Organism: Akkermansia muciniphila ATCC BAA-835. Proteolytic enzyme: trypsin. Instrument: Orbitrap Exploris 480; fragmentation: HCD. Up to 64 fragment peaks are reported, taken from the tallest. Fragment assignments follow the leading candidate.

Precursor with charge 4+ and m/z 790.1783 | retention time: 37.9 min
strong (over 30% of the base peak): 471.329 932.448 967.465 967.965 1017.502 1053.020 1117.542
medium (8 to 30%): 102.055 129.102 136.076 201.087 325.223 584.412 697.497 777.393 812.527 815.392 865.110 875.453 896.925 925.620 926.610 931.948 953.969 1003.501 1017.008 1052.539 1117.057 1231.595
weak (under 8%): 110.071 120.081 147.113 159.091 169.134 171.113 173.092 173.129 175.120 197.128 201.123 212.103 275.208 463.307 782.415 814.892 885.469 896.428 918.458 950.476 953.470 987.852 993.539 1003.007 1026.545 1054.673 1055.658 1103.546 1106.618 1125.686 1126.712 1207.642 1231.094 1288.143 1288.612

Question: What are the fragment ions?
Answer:
102.055  immonium E
120.081  immonium F
129.102  y1-H2O
136.076  immonium Y
147.113  y1
275.208  y2
325.223  int. PVK
463.307  y8²⁺
471.329  y4
584.412  y5
697.497  y6
812.527  y7
814.892  b14²⁺
815.392  b14²⁺+i
885.469  b7
896.428  b15²⁺
896.925  b15²⁺+i
925.620  y8
931.948  b16²⁺
932.448  b16²⁺+i
967.465  b17²⁺
967.965  b17²⁺+i
1017.008  b18²⁺
1017.502  b18²⁺+i
1117.057  b20²⁺
1125.686  y10
1231.094  b22²⁺

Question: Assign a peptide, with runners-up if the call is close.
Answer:
1. YFRFSALSEAQGRDYAAVAELDIIPVKK [0.99]

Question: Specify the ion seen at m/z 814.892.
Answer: mz=814.892; ion=b14²⁺; description=the first 14 residues (YFRFSALSEAQGRD), charge 2+

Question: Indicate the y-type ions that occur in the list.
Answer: y1, y2, y4, y5, y6, y7, y8 and y10.